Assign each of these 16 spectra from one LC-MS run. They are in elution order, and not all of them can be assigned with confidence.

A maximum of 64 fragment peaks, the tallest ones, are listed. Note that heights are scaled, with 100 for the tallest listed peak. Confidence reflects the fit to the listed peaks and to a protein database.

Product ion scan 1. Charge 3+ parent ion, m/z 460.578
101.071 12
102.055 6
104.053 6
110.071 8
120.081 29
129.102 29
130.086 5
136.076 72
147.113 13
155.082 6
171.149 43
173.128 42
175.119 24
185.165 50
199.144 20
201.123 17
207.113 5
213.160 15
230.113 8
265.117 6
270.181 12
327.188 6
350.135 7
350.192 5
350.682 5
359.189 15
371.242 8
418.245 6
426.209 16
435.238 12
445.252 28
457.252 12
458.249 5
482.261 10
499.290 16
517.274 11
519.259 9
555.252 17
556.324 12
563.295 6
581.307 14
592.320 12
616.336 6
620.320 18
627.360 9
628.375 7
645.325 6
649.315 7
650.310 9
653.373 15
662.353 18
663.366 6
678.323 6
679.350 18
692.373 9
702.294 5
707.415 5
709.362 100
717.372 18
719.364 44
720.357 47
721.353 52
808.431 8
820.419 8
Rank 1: KLEQYPGQLM[+15.9949]R isolated at M+1
Chance of being right: 99%
Interpreted peaks: 101.071 = Imm-Q, 102.055 = Imm-E, 104.053 = Imm-M, 136.076 = Imm-Y, 175.119 = y1, 327.188 = y6-CH4SO²⁺, 359.189 = y6²⁺, 371.242 = y3-CH4SO, 435.238 = y3, 482.261 = b4-NH3, 499.290 = b4, 556.324 = y5-CH4SO, 563.295 = y4, 620.320 = y5, 645.325 = b5-NH3, 653.373 = y6-CH4SO, 662.353 = b5, 717.372 = y6

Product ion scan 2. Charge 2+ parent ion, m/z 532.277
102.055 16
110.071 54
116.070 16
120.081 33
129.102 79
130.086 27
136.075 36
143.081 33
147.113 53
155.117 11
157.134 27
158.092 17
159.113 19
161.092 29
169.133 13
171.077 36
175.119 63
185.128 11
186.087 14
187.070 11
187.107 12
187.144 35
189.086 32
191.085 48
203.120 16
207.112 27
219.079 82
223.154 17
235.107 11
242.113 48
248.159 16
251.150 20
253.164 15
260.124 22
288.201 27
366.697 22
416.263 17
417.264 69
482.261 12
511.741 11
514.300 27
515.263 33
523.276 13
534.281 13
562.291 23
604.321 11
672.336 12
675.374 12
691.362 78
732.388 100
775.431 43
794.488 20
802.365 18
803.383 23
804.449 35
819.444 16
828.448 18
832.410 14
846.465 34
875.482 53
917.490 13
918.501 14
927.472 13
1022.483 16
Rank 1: TSAFRQPEK
Chance of being right: 20%
Close rivals: TSDIQIETR isolated at M+1 [10%]; none of these [70%]
Different peptides fit this precursor.
Interpreted peaks for the first candidate: 102.055 = Imm-E, 120.081 = Imm-F, 129.102 = y1-H2O, 130.086 = y1-NH3, 147.113 = y1, 161.092 = a2, 171.077 = b2-H2O, 189.086 = b2, 242.113 = b3-H2O, 260.124 = b3, 523.276 = precursor-H2O²⁺, 691.362 = b6, 804.449 = y6, 875.482 = y7

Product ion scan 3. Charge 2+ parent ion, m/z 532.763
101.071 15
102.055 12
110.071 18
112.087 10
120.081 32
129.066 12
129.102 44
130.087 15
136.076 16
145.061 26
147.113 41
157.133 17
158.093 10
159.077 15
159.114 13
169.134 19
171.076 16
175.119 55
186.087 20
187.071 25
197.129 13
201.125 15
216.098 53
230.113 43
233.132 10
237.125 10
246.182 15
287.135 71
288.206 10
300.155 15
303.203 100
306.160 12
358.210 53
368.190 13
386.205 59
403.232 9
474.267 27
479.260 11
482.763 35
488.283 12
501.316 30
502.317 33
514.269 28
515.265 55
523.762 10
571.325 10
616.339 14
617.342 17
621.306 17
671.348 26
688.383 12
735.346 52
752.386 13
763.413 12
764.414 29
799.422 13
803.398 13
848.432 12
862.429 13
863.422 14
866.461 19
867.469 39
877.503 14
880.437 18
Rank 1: SGALNM[+15.9949]ALDR isolated at M+1
Chance of being right: 99%
Interpreted peaks: 112.087 = Imm-R-NH3, 145.061 = b2, 158.093 = y1-NH3, 175.119 = y1, 216.098 = b3, 300.155 = int(ALD), 386.205 = y3-NH3, 403.232 = y3, 474.267 = y4, 621.306 = y5, 671.348 = y6-CH4SO, 735.346 = y6, 848.432 = y7

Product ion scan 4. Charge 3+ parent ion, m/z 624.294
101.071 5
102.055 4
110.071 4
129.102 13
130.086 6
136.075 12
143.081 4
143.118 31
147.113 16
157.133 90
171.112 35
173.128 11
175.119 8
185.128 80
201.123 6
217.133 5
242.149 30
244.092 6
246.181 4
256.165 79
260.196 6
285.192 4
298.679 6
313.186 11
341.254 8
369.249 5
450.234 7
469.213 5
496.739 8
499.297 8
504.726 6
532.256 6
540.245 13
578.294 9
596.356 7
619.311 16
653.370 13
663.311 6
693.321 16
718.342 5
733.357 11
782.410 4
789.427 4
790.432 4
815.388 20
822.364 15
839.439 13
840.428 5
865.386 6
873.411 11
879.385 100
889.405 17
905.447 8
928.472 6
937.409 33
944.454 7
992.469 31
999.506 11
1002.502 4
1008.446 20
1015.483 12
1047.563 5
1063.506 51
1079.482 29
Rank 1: PFGGHMQNYGEGPPVQR
Chance of being right: 90%
Interpreted peaks: 101.071 = Imm-Q, 102.055 = Imm-E, 110.071 = Imm-H, 136.075 = Imm-Y, 175.119 = y1, 217.133 = a2, 298.679 = y5²⁺, 499.297 = y4, 596.356 = y5, 653.370 = y6, 782.410 = y7, 839.439 = y8, 1002.502 = y9

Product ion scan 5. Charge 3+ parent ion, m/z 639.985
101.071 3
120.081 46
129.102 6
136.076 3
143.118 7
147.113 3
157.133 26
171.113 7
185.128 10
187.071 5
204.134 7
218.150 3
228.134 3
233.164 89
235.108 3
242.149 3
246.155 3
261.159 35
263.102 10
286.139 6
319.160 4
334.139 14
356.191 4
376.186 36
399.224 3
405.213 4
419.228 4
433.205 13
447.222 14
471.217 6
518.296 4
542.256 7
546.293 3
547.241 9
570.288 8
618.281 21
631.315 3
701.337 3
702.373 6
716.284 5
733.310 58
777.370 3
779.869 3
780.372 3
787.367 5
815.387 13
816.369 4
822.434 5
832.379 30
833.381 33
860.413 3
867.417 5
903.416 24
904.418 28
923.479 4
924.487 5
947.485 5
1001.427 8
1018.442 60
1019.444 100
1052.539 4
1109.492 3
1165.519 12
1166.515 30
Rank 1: no peptide assigned

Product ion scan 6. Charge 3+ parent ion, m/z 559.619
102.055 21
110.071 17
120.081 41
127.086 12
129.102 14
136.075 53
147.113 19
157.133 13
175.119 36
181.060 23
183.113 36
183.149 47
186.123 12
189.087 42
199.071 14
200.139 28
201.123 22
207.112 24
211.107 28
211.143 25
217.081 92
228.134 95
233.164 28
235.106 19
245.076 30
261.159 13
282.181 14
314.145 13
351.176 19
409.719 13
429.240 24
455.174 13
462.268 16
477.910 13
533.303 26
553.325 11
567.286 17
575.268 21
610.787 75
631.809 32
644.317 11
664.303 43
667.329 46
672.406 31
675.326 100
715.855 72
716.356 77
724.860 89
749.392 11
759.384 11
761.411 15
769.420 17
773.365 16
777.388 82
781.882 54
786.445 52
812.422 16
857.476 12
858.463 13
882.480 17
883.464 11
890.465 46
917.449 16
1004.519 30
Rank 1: LNVSEEEVISMNRR isolated at M+1
Chance of being right: 99%
Interpreted peaks: 102.055 = Imm-E, 175.119 = y1, 200.139 = a2, 211.107 = b2-NH3, 228.134 = b2, 429.240 = y7-H2O²⁺, 567.286 = y9²⁺, 631.809 = y10²⁺, 675.326 = y11²⁺, 715.855 = y12-H2O²⁺, 716.356 = y12-H2O²⁺ isotope, 724.860 = y12²⁺, 759.384 = y6-NH3, 773.365 = y13-NH3²⁺, 781.882 = y13²⁺, 857.476 = y7-H2O, 858.463 = y7-NH3, 1004.519 = y8

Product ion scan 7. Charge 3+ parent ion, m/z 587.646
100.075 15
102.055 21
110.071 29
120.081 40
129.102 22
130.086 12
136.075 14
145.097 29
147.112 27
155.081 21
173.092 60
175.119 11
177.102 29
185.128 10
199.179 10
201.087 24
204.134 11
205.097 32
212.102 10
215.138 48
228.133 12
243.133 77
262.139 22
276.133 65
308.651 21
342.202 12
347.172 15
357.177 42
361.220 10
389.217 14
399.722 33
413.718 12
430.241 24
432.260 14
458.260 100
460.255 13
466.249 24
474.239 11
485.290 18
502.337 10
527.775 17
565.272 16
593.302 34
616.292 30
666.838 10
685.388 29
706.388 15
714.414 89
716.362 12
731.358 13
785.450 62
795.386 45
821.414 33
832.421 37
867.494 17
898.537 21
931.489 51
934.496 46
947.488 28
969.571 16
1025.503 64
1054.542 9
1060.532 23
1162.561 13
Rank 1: AVHGHNPILDLYGTPR isolated at M+1
Chance of being right: 99%
Interpreted peaks: 110.071 = Imm-H, 136.075 = Imm-Y, 175.119 = y1, 308.651 = b6²⁺, 357.177 = b7²⁺, 413.718 = b8²⁺, 430.241 = y4, 527.775 = b10²⁺, 593.302 = y5, 616.292 = b6, 706.388 = y6, 821.414 = y7, 934.496 = y8, 1054.542 = b10

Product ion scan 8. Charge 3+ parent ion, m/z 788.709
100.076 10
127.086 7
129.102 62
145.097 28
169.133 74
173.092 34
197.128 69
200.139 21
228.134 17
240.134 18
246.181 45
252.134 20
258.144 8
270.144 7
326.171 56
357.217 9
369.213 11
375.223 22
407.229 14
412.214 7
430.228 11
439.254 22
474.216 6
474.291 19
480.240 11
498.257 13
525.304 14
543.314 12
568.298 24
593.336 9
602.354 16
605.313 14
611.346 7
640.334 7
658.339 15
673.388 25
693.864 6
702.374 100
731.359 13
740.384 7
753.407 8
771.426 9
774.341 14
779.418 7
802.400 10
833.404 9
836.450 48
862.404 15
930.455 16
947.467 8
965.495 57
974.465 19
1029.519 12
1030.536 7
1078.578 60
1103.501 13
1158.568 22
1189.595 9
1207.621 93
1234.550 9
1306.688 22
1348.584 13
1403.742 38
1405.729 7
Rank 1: SLDRGDFAPLQSEEASLEDGAR isolated at M+1
Chance of being right: 30%
Close rivals: none of these [70%]
Interpreted peaks: 480.240 = b9²⁺, 774.341 = b7-NH3, 862.404 = b8

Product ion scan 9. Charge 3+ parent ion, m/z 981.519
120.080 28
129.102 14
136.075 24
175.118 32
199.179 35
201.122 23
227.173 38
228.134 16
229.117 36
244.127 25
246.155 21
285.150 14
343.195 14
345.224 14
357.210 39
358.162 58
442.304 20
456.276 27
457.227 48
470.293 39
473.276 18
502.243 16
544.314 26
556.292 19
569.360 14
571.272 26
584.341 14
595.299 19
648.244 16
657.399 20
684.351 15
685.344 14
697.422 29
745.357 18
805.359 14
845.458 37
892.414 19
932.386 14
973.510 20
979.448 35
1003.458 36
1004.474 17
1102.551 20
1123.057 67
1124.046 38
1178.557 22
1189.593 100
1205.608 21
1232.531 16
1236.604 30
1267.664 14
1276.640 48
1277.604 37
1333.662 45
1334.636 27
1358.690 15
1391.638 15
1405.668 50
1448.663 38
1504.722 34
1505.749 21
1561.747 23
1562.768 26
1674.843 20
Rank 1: ILSGVVQPSSGEIILDGSPISFSSSTHAR isolated at M+1
Chance of being right: 99%
Interpreted peaks: 120.080 = Imm-F, 175.118 = y1, 199.179 = a2, 201.122 = int(LS), 227.173 = b2, 228.134 = int(VQ), 229.117 = int(LD), 244.127 = int(SGV), 246.155 = y2, 343.195 = int(SGVV), 357.210 = int(LSGV), 470.293 = b5, 569.360 = b6, 595.299 = y11²⁺, 697.422 = b7, 745.357 = y7, 892.414 = y8, 979.448 = y9, 1123.057 = y22²⁺, 1178.557 = y23-NH3²⁺, 1189.593 = y11, 1236.604 = y24²⁺, 1267.664 = b13, 1276.640 = y12, 1333.662 = y13, 1448.663 = y14, 1561.747 = y15, 1674.843 = y16

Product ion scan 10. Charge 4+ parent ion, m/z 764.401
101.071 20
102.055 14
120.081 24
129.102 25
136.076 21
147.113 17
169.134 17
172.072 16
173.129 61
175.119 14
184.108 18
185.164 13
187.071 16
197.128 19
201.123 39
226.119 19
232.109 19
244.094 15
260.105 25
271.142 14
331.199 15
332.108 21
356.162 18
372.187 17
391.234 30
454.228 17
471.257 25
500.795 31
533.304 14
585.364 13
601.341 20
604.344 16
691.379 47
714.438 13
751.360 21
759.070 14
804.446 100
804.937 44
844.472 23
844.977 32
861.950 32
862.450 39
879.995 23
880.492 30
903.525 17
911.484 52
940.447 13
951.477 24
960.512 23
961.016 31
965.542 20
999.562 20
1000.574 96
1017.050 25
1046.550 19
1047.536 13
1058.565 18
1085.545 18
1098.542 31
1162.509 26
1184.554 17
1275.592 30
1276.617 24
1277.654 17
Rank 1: GNGAAGGN[+0.9840]GIGLGEGLAGQLLSYQANKPILDK
Chance of being right: 25%
Close rivals: GNGAAGGNGIGLGEGLAGQLLSYQAN[+0.9840]KPILDK [20%]; GN[+0.9840]GAAGGNGIGLGEGLAGQLLSYQANKPILDK [5%]; none of these [50%]
Positional isomers that this scan does not fully resolve.
Interpreted peaks for the first candidate: 101.071 = Imm-Q, 102.055 = Imm-E, 129.102 = y1-H2O, 136.076 = Imm-Y, 147.113 = y1, 172.072 = b2, 585.364 = y5, 844.472 = y15²⁺, 844.977 = y15²⁺ isotope, 879.995 = y16²⁺, 880.492 = y16²⁺ isotope, 940.447 = b12

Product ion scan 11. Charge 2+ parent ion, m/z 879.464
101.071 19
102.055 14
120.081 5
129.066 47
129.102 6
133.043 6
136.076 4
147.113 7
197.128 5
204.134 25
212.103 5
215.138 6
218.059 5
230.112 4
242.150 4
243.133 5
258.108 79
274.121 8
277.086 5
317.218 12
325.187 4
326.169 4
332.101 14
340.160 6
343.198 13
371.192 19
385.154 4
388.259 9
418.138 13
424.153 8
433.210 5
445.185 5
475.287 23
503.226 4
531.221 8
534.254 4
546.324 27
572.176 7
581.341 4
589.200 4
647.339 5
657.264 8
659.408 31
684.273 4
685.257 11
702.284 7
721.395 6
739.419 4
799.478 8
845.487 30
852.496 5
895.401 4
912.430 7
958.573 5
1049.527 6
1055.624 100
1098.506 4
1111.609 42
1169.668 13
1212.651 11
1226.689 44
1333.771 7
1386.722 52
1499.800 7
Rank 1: GAEIC[+57.0215]GNPLWLASALGK isolated at M+1
Chance of being right: 99%
Interpreted peaks: 101.071 = a2, 102.055 = Imm-E, 129.066 = b2, 129.102 = y1-H2O, 133.043 = Imm-C(cam), 147.113 = y1, 204.134 = y2, 212.103 = int(NP), 215.138 = int(EI-CO), 218.059 = int(C[+57.0215]G), 230.112 = a3, 242.150 = int(ALG), 243.133 = int(EI), 258.108 = b3, 274.121 = int(IC[+57.0215]), 317.218 = y3, 325.187 = int(NPL), 332.101 = int(C[+57.0215]GN), 343.198 = a4, 371.192 = b4, 388.259 = y4, 445.185 = int(IC[+57.0215]GN), 475.287 = y5, 503.226 = a5, 531.221 = b5, 546.324 = y6, 581.341 = int(PLWLA), 659.408 = y7, 684.273 = b7-H2O, 685.257 = b7-NH3, 702.284 = b7, 845.487 = y8, 895.401 = b9-NH3, 912.430 = b9, 958.573 = y9, 1055.624 = y10, 1098.506 = b10, 1169.668 = y11, 1226.689 = y12, 1386.722 = y13, 1499.800 = y14

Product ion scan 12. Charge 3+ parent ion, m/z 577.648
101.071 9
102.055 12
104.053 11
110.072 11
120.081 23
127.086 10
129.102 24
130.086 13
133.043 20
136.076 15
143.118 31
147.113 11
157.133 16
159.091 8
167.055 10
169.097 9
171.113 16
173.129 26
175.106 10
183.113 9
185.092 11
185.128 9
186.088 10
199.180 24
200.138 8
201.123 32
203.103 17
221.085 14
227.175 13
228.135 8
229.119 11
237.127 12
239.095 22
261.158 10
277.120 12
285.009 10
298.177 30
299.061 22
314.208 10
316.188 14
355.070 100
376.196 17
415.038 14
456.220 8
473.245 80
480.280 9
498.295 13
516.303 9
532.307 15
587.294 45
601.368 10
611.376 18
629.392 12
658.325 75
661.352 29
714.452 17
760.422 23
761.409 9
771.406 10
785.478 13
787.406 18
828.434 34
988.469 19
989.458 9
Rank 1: TTLISIIC[+57.0215]GIANPSGGR isolated at M+1
Chance of being right: 99%
Interpreted peaks: 133.043 = Imm-C(cam), 175.106 = a2, 185.092 = b2-H2O, 203.103 = b2, 237.127 = y5²⁺, 298.177 = b3-H2O, 314.208 = int(LIS), 316.188 = b3, 376.196 = y4, 456.220 = y5-NH3, 473.245 = y5, 498.295 = b5-H2O, 516.303 = b5, 587.294 = y6, 611.376 = b6-H2O, 629.392 = b6, 658.325 = y7, 771.406 = y8, 828.434 = y9, 988.469 = y10

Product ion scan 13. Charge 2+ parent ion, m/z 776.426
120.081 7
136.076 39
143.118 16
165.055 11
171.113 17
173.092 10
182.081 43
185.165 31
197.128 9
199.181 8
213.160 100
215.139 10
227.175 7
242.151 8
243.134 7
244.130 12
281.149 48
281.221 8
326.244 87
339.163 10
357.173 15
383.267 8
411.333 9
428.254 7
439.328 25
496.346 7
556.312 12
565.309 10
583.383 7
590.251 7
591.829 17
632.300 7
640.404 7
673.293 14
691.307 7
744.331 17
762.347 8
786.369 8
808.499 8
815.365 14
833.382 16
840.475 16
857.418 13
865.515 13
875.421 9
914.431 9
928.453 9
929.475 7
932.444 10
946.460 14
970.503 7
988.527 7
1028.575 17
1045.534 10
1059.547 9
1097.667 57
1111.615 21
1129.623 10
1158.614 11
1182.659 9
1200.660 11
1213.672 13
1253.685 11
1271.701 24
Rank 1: VLIIGSGPAGYTAAVY
Chance of being right: 99%
Interpreted peaks: 136.076 = Imm-Y, 143.118 = int(IG-CO), 171.113 = int(IG), 173.092 = int(TA), 182.081 = y1, 185.165 = a2, 199.181 = int(LI-CO), 213.160 = b2, 227.175 = int(LI), 242.151 = int(AAV), 244.130 = int(TAA), 281.149 = y2, 326.244 = b3, 411.333 = a4, 439.328 = b4, 496.346 = b5, 583.383 = b6, 640.404 = b7, 808.499 = b9, 865.515 = b10, 1028.575 = b11, 1111.615 = b12-H2O, 1129.623 = b12, 1182.659 = b13-H2O, 1200.660 = b13, 1253.685 = b14-H2O, 1271.701 = b14

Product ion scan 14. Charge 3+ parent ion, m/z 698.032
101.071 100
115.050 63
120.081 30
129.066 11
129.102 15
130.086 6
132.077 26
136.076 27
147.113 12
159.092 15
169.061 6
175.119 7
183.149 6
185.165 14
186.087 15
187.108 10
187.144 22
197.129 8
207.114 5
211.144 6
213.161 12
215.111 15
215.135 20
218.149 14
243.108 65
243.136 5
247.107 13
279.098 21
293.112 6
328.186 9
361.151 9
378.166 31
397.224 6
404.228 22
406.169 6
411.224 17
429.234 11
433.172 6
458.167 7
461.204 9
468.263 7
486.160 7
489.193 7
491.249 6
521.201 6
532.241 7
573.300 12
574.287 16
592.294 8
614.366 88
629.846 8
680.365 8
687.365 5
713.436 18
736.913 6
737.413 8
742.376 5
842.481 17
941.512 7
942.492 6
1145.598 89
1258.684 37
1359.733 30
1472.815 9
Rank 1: GGQYDVLTIGT[-18.0106]YEVPIWAK
Chance of being right: 85%
Close rivals: none of these [15%]
Interpreted peaks: 101.071 = Imm-Q, 115.050 = b2, 129.102 = y1-H2O, 130.086 = y1-NH3, 136.076 = Imm-Y, 147.113 = y1, 159.092 = Imm-W, 183.149 = int(PI-CO), 185.165 = int(VL-CO), 186.087 = int(GQ), 197.129 = int(VP), 211.144 = int(PI), 213.161 = int(VL), 215.111 = a3, 218.149 = y2, 243.108 = b3, 247.107 = int(T[-18.0106]Y), 279.098 = int(YD), 293.112 = int(YE), 328.186 = int(DVL), 378.166 = int(YDV), 397.224 = int(PIW), 404.228 = y3, 406.169 = b4, 429.234 = int(DVLT), 433.172 = int(GT[-18.0106]YE), 468.263 = int(PIWA), 491.249 = int(YDVL), 521.201 = b5, 573.300 = y10²⁺, 614.366 = y5, 629.846 = y11²⁺, 680.365 = y12²⁺, 713.436 = y6, 736.913 = y13²⁺, 737.413 = y13²⁺ isotope, 842.481 = y7, 1145.598 = y10, 1258.684 = y11, 1359.733 = y12, 1472.815 = y13

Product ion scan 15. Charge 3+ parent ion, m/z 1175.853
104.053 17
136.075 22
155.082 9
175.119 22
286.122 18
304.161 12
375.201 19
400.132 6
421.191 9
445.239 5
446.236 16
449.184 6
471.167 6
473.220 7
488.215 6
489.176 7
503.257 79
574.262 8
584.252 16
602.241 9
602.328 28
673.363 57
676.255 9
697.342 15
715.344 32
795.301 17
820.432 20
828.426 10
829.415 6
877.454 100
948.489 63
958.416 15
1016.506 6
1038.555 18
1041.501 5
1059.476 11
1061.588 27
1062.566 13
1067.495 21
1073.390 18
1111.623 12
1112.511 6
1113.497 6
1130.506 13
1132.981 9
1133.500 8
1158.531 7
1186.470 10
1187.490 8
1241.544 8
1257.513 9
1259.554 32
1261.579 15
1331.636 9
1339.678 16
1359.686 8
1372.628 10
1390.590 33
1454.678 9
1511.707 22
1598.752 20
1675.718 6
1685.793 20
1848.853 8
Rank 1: EAGC[+57.0215]ALIGGETAEMPGMYSSGDYDLAGFAVGAAER isolated at M+2
Chance of being right: 99%
Interpreted peaks: 104.053 = Imm-M, 136.075 = Imm-Y, 155.082 = int(PG), 175.119 = y1, 286.122 = int(MPG), 304.161 = y2, 375.201 = y3, 400.132 = b4-H2O, 446.236 = y4, 449.184 = int(PGMY), 471.167 = b5-H2O, 489.176 = b5, 503.257 = y5, 584.252 = b6-H2O, 602.328 = y6, 673.363 = y7, 697.342 = b7-H2O, 715.344 = b7, 820.432 = y8, 877.454 = y9, 948.489 = y10, 958.416 = b10, 1059.476 = b11, 1061.588 = y11, 1067.495 = y21²⁺, 1112.511 = b12-H2O, 1130.506 = b12, 1132.981 = y22²⁺, 1241.544 = b13-H2O, 1259.554 = b13, 1339.678 = y13, 1390.590 = b14, 1454.678 = y14, 1511.707 = y15, 1598.752 = y16, 1675.718 = b17, 1685.793 = y17, 1848.853 = y18

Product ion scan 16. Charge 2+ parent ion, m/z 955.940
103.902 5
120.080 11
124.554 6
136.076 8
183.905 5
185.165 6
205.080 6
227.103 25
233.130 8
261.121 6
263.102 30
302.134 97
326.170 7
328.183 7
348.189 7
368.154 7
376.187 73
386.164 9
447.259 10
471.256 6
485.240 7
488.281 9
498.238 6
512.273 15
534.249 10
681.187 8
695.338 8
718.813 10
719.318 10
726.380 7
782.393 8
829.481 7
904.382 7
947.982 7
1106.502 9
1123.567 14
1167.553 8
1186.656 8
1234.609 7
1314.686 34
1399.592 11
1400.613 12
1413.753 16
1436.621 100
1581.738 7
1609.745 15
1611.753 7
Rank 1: FDIVPGDEEEFVPLPEG, carrying a sodium ion in place of a proton (+21.982 Da) at an undetermined site
Chance of being right: 40%
Close rivals: none of these [60%]
Interpreted peaks: 120.080 = Imm-F, 205.080 = y2, 227.103 = int(PE), 263.102 = b2, 302.134 = y3, 348.189 = a3, 376.187 = b3, 512.273 = y5, 1399.592 = b12, 1436.621 = y13, 1581.738 = a14, 1609.745 = b14

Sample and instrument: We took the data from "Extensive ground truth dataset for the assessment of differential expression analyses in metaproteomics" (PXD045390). A ground-truth metaproteomics dataset built to benchmark statistical methods for differential protein abundance. Six microbes were grown in biological quadruplicate under one or two conditions (temperature, light, medium, or closely related strains) and their peptides were mixed at defined ratios into three background matrices (mouse feces, sterile corn root, gnotobiotic mouse feces), giving 13 mixes of different complexity in quadruplicate; pure cultures were also measured. Digestion protease: trypsin. Tandem mass spectra were obtained on Orbitrap Exploris 480 by means of HCD fragmentation.